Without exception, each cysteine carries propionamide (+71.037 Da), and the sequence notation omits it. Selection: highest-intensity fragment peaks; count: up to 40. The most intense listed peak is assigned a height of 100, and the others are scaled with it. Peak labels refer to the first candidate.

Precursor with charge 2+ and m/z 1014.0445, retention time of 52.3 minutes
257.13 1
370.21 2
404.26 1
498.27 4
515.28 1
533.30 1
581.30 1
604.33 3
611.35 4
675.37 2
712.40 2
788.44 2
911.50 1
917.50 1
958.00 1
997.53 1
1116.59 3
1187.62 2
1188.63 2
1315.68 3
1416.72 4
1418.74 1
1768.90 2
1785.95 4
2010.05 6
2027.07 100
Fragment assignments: 404.26 = y3+, 533.30 = y4+, 604.33 = y5+, 675.37 = y6+, 788.44 = y7+, 917.50 = y8+, 1116.59 = y10+, 1187.62 = y11+, 1315.68 = y12+, 1416.72 = y13+, 1785.95 = y16+, 370.21 = b3+, 498.27 = b4+, 611.35 = b5+, 712.40 = b6+, 911.50 = b8+, 515.28 = y4-H2O+, 1768.90 = y16-NH3+, 2027.07 = p+, 1188.63 = y11+ M+1
Interpretation: LQQQLTQAAQELAAEKEK
Match confidence: 99%
Modified residues: none
Intensity explained: 92%
Backbone bonds with an ion: 13 of 17
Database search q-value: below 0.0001
Source protein: Early endosome antigen 1 (EEA1, Q15075)
Species: Homo sapiens
Measured neutral mass: 2026.074 Da
Order taken from the database: L1-Q2, A9-Q10, K16-K18

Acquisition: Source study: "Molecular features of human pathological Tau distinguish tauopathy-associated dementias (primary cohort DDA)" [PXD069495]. Species: Homo sapiens. Sample details: material: cerebral cortex; clinical group: Alzheimer disease; extract: sarkosyl-insoluble fraction. The digesting enzyme was trypsin. Measurements were performed with timsTOF Pro as the instrument.